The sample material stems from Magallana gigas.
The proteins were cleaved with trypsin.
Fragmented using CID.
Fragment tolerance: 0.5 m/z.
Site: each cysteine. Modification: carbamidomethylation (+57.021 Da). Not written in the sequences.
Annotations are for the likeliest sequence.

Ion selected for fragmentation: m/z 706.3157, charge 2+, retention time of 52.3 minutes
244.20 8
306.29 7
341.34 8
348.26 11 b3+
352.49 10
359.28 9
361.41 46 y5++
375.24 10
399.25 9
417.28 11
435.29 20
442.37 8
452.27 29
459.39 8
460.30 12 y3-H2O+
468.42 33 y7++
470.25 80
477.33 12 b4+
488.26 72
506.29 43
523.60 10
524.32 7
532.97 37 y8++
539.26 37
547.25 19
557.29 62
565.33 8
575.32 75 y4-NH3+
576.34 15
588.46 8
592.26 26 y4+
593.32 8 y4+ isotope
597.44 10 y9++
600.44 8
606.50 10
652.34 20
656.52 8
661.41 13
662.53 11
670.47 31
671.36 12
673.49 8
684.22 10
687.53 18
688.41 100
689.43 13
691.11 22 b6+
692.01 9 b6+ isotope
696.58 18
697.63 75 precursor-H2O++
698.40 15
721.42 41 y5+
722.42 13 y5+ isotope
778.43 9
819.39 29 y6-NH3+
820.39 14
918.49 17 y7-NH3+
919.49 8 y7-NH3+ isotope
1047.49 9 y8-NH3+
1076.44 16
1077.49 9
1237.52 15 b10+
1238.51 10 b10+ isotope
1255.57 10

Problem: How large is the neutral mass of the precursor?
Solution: The expression (m/z − 1.00728) × 2 evaluates to 1410.617 Da.

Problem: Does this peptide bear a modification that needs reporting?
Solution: No, nothing to report.

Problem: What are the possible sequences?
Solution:
1) SMEEVDENFRR - 0.99